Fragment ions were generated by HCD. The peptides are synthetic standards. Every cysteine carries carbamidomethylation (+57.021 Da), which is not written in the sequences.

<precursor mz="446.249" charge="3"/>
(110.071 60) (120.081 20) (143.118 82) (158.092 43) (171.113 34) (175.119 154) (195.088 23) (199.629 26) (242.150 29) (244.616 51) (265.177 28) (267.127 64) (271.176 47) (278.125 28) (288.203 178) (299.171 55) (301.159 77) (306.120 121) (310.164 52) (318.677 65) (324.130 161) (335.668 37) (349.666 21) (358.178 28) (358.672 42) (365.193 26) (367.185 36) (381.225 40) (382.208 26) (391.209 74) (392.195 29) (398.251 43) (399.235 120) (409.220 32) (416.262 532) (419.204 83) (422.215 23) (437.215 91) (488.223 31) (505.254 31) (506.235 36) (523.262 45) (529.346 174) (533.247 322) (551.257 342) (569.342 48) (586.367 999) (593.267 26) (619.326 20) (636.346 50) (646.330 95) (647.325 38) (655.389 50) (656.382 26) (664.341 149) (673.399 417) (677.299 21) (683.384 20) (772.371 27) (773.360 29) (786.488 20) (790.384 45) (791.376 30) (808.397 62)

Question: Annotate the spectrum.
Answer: 586.367: y5, 416.262: y3, 673.399: y6, 551.257: b5, 533.247: b5-H2O, 288.203: y2, 529.346: y4, 324.130: b3, 175.119: y1, 664.341: b6, 306.120: b3-H2O, 399.235: y3-NH3, 646.330: b6-H2O, 437.215: b4, 419.204: b4-H2O, 143.118: internal GL-CO, 267.127: b5-H2O 2+, 808.397: b8, 110.071: immonium H, 299.171: internal GLQ, 636.346: a6, 655.389: y6-H2O, 569.342: y5-NH3, 271.176: y2-NH3, 790.384: b8-H2O, 523.262: a5, 158.092: y1-NH3, 398.251: y3-H2O, 367.185: b7-H2O 2+, 171.113: internal GL, 409.220: a4, 242.150: internal LQ, 265.177: y4 2+, 365.193: internal HIN, 195.088: internal GH, 422.215: internal GHIN, 786.488: y7

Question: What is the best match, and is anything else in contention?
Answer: {"EGHINLSGLQLR": "99%"}

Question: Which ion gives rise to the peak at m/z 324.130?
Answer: m/z 324.130 is due to b3, that is, the first 3 residues (EGH), charge 1+.

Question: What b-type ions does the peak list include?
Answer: b3, b4, b5, b6 and b8.

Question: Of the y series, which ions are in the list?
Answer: y1, y2, y3, y4, y5, y6 and y7.

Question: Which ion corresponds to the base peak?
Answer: The ion y5 gives the peak at m/z 586.367; it corresponds to the last 5 residues (GLQLR), charge 1+.